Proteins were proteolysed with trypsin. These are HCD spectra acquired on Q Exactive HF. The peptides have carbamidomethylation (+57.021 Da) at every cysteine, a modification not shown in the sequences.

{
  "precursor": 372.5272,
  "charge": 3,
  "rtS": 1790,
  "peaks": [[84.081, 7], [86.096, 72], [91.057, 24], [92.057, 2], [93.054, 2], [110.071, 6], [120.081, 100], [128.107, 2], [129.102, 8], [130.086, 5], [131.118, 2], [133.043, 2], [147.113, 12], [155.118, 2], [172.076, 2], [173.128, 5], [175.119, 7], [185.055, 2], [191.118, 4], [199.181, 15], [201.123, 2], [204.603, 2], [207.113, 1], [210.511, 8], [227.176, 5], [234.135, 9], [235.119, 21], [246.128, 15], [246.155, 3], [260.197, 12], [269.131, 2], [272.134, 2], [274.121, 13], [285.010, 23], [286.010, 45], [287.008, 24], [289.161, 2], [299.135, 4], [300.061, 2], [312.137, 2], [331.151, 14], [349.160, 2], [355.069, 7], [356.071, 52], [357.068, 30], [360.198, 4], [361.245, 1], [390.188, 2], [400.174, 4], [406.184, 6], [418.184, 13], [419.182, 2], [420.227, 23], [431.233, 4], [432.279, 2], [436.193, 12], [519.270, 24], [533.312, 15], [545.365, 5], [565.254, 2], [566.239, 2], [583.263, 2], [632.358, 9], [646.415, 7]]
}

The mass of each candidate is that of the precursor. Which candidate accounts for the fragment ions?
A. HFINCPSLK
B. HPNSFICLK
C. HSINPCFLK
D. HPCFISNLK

B

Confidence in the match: 99%
Fragment matches: 84.081 [imm K-NH3] | 86.096 [imm L/I] | 110.071 [imm H] | 120.081 [imm F] | 129.102 [y1-H2O] | 130.086 [y1-NH3] | 133.043 [imm C(cam)] | 147.113 [y1] | 235.119 [b2] | 246.128 [IC-CO internal] | 260.197 [y2] | 274.121 [IC internal] | 299.135 [PNS internal] | 331.151 [b3-H2O] | 349.160 [b3] | 418.184 [b4-H2O] | 420.227 [y3] | 436.193 [b4] | 533.312 [y4] | 565.254 [b5-H2O] | 566.239 [b5-NH3] | 583.263 [b5]